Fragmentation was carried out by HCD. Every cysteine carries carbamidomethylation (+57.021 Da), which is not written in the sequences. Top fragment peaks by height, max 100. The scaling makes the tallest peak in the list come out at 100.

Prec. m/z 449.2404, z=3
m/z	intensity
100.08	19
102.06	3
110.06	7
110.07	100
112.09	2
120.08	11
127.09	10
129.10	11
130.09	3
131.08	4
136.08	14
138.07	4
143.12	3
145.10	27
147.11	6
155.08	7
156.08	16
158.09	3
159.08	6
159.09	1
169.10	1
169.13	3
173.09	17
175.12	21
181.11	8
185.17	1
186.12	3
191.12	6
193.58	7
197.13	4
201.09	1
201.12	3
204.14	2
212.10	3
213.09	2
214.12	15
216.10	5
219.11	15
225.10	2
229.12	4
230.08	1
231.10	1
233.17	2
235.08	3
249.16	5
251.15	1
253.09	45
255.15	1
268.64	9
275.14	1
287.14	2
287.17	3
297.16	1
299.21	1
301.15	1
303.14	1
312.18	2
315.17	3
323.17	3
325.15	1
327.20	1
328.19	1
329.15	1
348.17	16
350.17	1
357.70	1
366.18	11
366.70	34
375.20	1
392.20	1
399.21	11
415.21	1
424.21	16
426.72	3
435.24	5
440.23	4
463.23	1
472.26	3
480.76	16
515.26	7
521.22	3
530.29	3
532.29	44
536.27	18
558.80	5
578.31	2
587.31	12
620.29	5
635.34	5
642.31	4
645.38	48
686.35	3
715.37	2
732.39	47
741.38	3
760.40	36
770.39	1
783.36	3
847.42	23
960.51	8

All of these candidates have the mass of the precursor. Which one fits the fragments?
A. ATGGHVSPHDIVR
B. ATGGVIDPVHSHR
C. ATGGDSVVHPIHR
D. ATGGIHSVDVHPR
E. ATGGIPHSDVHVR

Option B, ATGGVIDPVHSHR.

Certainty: 0.99
Assignments: imm(H) (110.07); y(6) (732.39); y(6)^2 (366.70); a(2) (145.10); y(7) (847.42); y(1) (175.12); y(4) (536.27); b(2) (173.09); y(8)^2 (480.76); y(7)^2 (424.21); internal GGV (214.12); y(11)^2 (587.31); y(3) (399.21); y(4)^2 (268.64); y(8) (960.51); b(2)-18 (155.08); internal TG (159.08); y(10)^2 (558.80); y(5) (635.34); internal TGG (216.10); internal PV (197.13); internal ID (229.12); internal TG-28 (131.08); b(3)-18 (212.10); internal PV-28 (169.13); y(9)^2 (530.29); internal ID-28 (201.12); internal TGGV (315.17); y(1)-17 (158.09); internal HS (225.10); internal DP (213.09); y(6)-17 (715.37); y(11)-18^2 (578.31); b(4) (287.14); y(2) (312.18); imm(R-17) (112.09); y(7)-18^2 (415.21); internal GGVI (327.20); y(6)-18^2 (357.70); internal VID (328.19)